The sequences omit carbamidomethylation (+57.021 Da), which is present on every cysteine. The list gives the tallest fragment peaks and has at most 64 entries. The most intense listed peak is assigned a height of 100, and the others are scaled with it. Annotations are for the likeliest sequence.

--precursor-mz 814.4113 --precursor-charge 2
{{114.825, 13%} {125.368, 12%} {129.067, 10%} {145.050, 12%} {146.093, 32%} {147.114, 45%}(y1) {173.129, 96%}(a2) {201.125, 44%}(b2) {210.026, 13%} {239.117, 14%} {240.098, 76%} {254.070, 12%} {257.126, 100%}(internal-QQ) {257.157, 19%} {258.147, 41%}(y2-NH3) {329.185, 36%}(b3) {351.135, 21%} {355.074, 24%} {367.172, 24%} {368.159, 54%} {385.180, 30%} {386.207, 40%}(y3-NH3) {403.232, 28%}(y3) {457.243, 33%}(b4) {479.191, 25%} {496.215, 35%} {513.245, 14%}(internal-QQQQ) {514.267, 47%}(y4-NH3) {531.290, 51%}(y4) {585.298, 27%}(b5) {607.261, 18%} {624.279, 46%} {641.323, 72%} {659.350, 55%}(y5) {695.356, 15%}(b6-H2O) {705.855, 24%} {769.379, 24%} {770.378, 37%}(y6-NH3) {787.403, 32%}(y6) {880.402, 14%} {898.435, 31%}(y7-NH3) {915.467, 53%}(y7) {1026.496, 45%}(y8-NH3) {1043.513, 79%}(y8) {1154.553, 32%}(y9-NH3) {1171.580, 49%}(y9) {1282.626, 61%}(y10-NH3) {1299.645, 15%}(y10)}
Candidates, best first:
  SLQQQQQQQQQQK - firm
Modifications: none; Monoisotopic mass: 1626.8074 Da; Precursor mass error: +0.4 ppm; Intensity explained: 64%; Bonds covered: 10 of 12; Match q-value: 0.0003; Observed mass: 1626.808 Da; Order not fixed by the main ion series: S1-L2

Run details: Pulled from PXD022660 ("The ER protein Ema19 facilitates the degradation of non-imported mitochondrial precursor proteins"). Species in the dataset: Chlamydomonas reinhardtii and Saccharomyces cerevisiae. The study asks how the ER membrane protein Ema19 affects the fate of mitochondrial precursor proteins that fail to be imported in yeast. Sample conditions: material: cell lysate; medium: full medium with 2% glucose; extract: GFP-Trap co-immunoprecipitation, on-bead tryptic digest. Proteins were proteolysed with trypsin. Mass spectrometer used: Q Exactive HF. Multiply charged fragments may be listed at their singly charged m/z, since the data were charge-deconvoluted.